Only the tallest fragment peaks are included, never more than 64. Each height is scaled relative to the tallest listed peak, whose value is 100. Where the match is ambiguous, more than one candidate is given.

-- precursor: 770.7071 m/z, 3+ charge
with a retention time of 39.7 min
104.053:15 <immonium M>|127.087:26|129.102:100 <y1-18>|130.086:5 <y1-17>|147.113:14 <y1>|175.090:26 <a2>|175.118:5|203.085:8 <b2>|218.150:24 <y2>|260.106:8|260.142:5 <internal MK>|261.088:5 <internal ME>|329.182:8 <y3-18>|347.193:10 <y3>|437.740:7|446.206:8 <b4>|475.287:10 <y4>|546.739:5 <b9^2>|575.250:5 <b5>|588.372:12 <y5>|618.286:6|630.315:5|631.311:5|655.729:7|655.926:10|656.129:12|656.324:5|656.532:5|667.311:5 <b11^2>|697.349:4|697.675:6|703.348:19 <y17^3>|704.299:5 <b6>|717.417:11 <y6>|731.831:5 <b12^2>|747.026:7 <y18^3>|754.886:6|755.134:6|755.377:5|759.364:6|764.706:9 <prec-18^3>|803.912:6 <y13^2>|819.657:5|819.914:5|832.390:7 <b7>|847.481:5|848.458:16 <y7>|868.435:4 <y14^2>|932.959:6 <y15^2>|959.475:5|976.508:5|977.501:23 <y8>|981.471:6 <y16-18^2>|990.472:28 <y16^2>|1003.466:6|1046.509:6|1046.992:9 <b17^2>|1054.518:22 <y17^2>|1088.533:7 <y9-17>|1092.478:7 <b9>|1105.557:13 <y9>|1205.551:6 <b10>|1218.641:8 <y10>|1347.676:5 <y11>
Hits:
#1 AMKDEEKMEIQEMQ[Deamidated]LKEAK, tentative, 50%
#2 AMKDEEKMELQEMQ[Deamidated]LKEAK, tentative, 50%
The I/L forms fit the peaks equally well.
Precursor neutral mass: 2309.099 Da

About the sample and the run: Sample organism: Homo sapiens. Experimental condition: run type: fraction series; material: ureter tissue; clinical group: healthy; extract: whole tissue protein extract, OFFGel isoelectric focusing prefractionation, tryptic digest; method: Q Exactive, 120 min reversed-phase gradient, DDA; fraction: OFFGel fraction 2. Enzymatic digestion was performed using trypsin. The fragments were produced by HCD.